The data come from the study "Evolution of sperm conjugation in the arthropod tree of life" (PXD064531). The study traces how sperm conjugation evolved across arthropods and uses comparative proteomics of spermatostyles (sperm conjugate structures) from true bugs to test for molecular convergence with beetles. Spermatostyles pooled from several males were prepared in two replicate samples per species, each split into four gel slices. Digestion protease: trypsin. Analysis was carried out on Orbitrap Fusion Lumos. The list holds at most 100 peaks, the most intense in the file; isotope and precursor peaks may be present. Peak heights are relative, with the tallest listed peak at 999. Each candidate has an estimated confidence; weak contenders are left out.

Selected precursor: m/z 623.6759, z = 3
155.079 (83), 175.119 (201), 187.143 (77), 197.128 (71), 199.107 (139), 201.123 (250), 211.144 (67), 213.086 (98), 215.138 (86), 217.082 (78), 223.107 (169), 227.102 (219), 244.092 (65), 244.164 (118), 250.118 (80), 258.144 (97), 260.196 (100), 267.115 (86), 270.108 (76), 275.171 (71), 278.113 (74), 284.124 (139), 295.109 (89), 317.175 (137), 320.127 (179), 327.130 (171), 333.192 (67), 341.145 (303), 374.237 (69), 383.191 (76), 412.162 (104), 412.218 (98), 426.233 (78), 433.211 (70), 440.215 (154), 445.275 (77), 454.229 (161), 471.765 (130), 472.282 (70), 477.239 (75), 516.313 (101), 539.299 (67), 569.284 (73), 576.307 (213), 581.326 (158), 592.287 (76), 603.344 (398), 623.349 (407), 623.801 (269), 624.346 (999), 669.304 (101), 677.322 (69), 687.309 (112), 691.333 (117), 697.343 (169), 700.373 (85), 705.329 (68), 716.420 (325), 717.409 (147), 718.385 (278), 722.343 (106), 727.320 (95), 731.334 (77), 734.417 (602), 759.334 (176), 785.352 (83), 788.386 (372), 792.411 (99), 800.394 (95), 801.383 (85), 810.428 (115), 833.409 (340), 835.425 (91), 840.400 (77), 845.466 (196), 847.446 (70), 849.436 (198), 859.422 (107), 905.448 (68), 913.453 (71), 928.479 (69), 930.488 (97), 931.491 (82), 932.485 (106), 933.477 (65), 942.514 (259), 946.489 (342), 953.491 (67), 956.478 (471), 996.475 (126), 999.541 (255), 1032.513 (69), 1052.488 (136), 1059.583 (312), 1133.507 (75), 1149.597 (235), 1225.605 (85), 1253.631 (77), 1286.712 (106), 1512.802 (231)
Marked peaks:
- a2, 201.12
- y2, 260.20
- b10(2+), 576.31
- y5, 581.33
- b6, 697.34
- y6-H2O, 700.37
- y6, 718.39
- b7-H2O, 792.41
- b7, 810.43
- y7, 833.41
- y8-H2O, 928.48
- y8, 946.49
- y9, 1059.58
- y11, 1286.71
- y13, 1512.80
Likeliest peptide: DLKPENILIDHTGYLK, probability 0.90 / DLKPENILLDHTGYIK, probability 0.05
Mass alone cannot separate the I and L versions.
Mass error: +0.8 ppm
Cleavages seen: 9 of 15
Order taken from the database: D1-K3, P4-E5, T12-Y14, L15-K16
Probable second peptide in the scan: NYVGPGIDVPAPDVGTSGR, charge 3, m/z 624.32; its peaks: y1 175.12, b2 278.11, y5 477.24, y7 691.33, y8 788.39, y9 859.42, y10 956.48